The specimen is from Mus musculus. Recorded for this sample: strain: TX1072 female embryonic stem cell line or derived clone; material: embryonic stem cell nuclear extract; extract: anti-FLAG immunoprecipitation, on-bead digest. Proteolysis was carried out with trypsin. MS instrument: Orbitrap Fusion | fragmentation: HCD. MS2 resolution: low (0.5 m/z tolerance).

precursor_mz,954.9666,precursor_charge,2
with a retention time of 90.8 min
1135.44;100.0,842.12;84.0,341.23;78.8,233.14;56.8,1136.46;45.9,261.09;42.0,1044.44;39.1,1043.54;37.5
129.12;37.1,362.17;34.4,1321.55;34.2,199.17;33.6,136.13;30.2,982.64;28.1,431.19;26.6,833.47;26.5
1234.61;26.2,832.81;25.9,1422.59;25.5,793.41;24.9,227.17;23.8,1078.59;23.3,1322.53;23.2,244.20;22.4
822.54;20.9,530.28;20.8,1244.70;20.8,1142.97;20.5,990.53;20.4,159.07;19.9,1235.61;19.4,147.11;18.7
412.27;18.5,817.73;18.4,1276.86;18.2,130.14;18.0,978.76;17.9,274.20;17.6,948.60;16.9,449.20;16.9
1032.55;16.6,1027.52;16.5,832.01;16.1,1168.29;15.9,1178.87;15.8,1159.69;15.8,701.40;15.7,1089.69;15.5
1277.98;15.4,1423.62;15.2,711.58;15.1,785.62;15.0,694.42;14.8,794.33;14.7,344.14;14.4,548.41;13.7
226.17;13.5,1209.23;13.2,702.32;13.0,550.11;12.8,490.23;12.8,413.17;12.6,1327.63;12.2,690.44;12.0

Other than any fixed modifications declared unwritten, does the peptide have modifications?
Nope.

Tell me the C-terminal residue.
Lysine (K)

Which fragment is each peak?
y1 = 147.11, y2 = 244.20, y3 = 341.23, y4 = 412.27, y6 = 701.40, y9 = 1078.59, y10 = 1135.44, y11 = 1234.61, y12 = 1321.55, y13 = 1422.59, y14²⁺ = 793.41, y15²⁺ = 842.12, b2 = 227.17, y1-H2O = 129.12, y2-H2O = 226.17, a2 = 199.17, immonium Y = 136.13, immonium W = 159.07, y10 iso1 = 1136.46, y11 iso1 = 1235.61, y12 iso1 = 1322.53, y13 iso1 = 1423.62

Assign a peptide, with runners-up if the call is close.
LIPYTSVGDFDWCAPPK (confidence 99%)

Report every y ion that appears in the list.
y1, y2, y3, y4, y6, y9, y10, y11, y12, y13, y14 and y15.